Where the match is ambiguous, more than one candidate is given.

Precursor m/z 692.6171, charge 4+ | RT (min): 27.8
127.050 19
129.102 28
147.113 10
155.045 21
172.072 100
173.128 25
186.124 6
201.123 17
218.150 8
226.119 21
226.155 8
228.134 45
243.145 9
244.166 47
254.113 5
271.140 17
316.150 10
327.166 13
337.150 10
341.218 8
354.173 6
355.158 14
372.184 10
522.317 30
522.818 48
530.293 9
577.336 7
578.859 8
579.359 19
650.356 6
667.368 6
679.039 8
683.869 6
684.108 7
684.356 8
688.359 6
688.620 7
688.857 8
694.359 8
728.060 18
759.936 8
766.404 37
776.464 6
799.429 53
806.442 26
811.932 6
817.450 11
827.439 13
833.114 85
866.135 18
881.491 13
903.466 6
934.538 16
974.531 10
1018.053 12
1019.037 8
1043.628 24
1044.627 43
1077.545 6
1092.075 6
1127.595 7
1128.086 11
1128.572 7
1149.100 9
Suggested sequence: GNVTVDFSWKDGKVSNVKLYSAQPK
Match confidence: 99%
Chemical formula: C125H195N33O38
Monoisotopic mass: 2766.4341 Da
Precursor error: +1.9 ppm
Explained intensity: 62%
Bonds covered: 15 of 24
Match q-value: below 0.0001
Protein match: Glycosyl hydrolase (Amuc_1120, B2UR61)
Position in protein: 742-766
Taxon: Akkermansia muciniphila
Observed mass: 2766.439 Da
Labelled peaks: {"y1": 147.11, "y2": 244.17, "y5": 530.29, "y7": 806.44, "y8": 934.54, "y14++": 759.94, "y15++": 817.45, "y16++": 881.49, "y17++": 974.53, "y18++": 1018.05, "y18+++": 679.04, "y19+++": 728.06, "y20++": 1149.10, "y20+++": 766.40, "y21+++": 799.43, "y22+++": 833.11, "y23+++": 866.14, "b2": 172.07, "b3": 271.14, "b4": 372.18, "y1-H2O": 129.10, "y2-H2O": 226.16, "b2-NH3": 155.05, "b3-NH3": 254.11, "b4-NH3": 355.16, "a3": 243.15, "parent-NH3++++": 688.36, "internal VT-CO": 173.13, "internal GK": 186.12, "internal VT": 201.12, "internal QP": 226.12, "internal TVD": 316.15}
Further peaks fit a co-eluting peptide: LNLPGIKAPVYAK (2+, m/z 692.42): y2 218.15, b2 228.13, b3 341.22, y5 577.34, y7 776.46, y10 1043.63

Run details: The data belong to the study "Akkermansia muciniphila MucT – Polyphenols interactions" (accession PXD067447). The sample originates from Akkermansia muciniphila ATCC BAA-835. Recorded for this sample: strain: MucT (ATCC BAA-835); material: cells; medium: basal medium; treatment: vehicle control; time: 21 h. Proteolytic enzyme: trypsin. Note that the data were acquired on Orbitrap Exploris 480 with HCD fragmentation.